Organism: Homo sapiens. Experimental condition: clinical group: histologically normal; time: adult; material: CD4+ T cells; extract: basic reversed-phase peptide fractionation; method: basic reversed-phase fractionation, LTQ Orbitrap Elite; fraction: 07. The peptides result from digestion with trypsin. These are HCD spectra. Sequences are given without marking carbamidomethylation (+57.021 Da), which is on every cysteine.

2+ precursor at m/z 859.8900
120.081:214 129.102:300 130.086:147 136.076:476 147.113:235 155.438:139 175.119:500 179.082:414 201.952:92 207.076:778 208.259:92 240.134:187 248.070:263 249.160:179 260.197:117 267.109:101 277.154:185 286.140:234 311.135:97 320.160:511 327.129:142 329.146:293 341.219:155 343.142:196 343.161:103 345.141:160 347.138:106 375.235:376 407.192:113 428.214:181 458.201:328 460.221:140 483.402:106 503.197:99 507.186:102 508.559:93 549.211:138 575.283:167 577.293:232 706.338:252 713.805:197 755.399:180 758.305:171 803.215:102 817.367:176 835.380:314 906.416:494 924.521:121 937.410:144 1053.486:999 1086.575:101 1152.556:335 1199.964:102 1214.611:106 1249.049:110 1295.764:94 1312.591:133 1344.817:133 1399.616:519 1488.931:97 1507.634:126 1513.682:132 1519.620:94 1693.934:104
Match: [Carbamyl]-YISCVFAEESDLSR
Reliability: 99%
PTMs: carbamylation on the N-terminus
Precursor error: +2.1 ppm
Intensity explained: 54%
Bond coverage: 11 of 13
Protein match: General transcription factor 3C polypeptide 1 (GTF3C1, Q12789)
Position in protein: 428-441
Precursor neutral mass: 1717.765 Da
Identified fragments: 120.081 = imm. F, 136.076 = imm. Y, 175.119 = y1, 179.082 = a1, 207.076 = b1, 248.070 = int(SC), 320.160 = b2, 347.138 = int(SCV), 375.235 = y3, 407.192 = b3, 460.221 = int(ISCV), 549.211 = b4-H2O, 577.293 = y5, 706.338 = y6, 817.367 = y7-H2O, 835.380 = y7, 906.416 = y8, 1053.486 = y9, 1152.556 = y10, 1312.591 = y11, 1399.616 = y12